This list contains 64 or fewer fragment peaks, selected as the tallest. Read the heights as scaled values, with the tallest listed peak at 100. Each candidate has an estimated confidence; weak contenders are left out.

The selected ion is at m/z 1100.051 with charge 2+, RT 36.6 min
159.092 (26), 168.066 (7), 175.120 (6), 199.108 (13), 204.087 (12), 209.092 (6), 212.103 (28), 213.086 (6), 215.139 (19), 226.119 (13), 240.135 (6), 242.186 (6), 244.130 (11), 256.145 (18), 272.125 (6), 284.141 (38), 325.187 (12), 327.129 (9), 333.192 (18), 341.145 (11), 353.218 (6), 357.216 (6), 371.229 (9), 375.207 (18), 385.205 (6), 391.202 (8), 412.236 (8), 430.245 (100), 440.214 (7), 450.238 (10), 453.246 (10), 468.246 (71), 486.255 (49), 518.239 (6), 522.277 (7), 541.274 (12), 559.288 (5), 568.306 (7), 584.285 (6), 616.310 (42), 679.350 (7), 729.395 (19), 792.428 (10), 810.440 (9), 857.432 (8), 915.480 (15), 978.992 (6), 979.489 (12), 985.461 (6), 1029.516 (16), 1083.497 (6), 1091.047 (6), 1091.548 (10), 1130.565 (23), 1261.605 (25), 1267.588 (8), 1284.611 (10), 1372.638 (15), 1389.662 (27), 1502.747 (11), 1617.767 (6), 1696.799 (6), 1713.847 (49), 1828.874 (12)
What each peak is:
m/z 333.19: y2
m/z 430.25: y3
m/z 559.29: y4
m/z 616.31: y5
m/z 729.40: y6
m/z 915.48: y7
m/z 1029.52: y8
m/z 1130.57: y9
m/z 1261.61: y10
m/z 1389.66: y11
m/z 1502.75: y12
m/z 1713.85: y14
m/z 857.43: y14 2+
m/z 1828.87: y15
m/z 978.99: y16 2+
m/z 371.23: b3
m/z 486.26: b4
m/z 810.44: b7
m/z 412.24: y3-H2O
m/z 541.27: y4-H2O
m/z 1372.64: y11-NH3
m/z 353.22: b3-H2O
m/z 468.25: b4-H2O
m/z 679.35: b6-H2O
m/z 792.43: b7-H2O
m/z 1267.59: b11-NH3
m/z 215.14: a2
m/z 1091.05: precursor-H2O 2+
m/z 1091.55: precursor-NH3 2+
m/z 212.10: int. PN
m/z 213.09: int. DP
m/z 242.19: int. LK
m/z 244.13: int. KD
m/z 256.15: int. PW-CO
m/z 284.14: int. PW
m/z 325.19: int. PNI
m/z 327.13: int. DPN
m/z 357.22: int. LKD
m/z 440.21: int. DPNI
m/z 453.25: int. PNIQ
m/z 584.29: int. PNIQM
m/z 159.09: W immonium
m/z 979.49: y16 2+ 13C
Call: ELKDPNIQMTNWLGEPWK
Probability correct: 99%
PTMs: none | Monoisotopic mass: 2198.0830 Da | Matched intensity: 82% | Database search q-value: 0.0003 | From protein: phosphoenolpyruvate carboxykinase (GTP) (M513_02015, A0A085MIT4) | Position in protein: 409-426 | Species: Trichuris suis | Precursor neutral mass: 2198.087 Da

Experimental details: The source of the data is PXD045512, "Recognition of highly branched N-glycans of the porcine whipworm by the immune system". organism=Trichuris suis. Digestion of the proteins employed trypsin. MS/MS acquired on Q Exactive.